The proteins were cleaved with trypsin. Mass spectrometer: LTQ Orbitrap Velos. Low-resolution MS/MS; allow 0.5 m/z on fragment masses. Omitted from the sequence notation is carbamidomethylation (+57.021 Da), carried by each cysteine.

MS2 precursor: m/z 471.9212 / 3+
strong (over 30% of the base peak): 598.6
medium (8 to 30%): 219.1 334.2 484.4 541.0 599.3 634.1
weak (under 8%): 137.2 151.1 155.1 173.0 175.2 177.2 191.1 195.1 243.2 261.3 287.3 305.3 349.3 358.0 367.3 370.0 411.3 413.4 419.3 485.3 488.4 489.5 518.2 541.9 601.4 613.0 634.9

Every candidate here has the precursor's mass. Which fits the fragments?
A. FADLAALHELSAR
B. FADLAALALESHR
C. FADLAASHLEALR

(C)
Looking at matched b and y ions, we get 9 for A, 9 for B and 12 for C.

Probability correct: 99%
Labelled peaks:
* 191.1 = a2
* 219.1 = b2
* 334.2 = b3
* 370.0 = y6 2+
* 413.4 = y7 2+
* 484.4 = y9 2+
* 488.4 = y4
* 489.5 = y4 13C
* 518.2 = b5
* 541.0 = y10 2+
* 598.6 = y11 2+
* 601.4 = y5
* 634.1 = y12 2+